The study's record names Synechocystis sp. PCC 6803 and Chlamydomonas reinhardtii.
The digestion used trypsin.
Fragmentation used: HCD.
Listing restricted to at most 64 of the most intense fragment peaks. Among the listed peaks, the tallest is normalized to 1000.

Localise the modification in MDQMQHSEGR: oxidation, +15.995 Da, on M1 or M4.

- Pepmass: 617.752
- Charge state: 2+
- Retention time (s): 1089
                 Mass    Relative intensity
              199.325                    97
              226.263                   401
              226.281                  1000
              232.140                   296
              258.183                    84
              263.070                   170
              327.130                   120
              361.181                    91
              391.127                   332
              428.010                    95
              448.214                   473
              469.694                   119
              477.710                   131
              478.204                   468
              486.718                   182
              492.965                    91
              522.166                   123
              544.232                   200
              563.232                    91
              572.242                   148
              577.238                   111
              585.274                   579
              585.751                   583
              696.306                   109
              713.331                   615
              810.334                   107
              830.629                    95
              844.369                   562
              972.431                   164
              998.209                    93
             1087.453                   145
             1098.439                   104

What is seen for b3 at 391.127, y9^2+ at 544.232 and y7 at 844.369 fits M1 and does not fit M4. The modification is assigned to M1: M[+15.9949]DQMQHSEGR.

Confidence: confident
Fragment ions:
m/z 232.140: y2
m/z 361.181: y3
m/z 448.214: y4
m/z 585.274: y5
m/z 713.331: y6
m/z 844.369: y7
m/z 972.431: y8
m/z 486.718: y8^2+
m/z 1087.453: y9
m/z 544.232: y9^2+
m/z 263.070: b2
m/z 391.127: b3
m/z 522.166: b4
m/z 696.306: y6-NH3
m/z 477.710: y8-H2O^2+
m/z 478.204: y8-NH3^2+
m/z 327.130: b3-CH4SO
m/z 585.751: prec-CH4SO^2+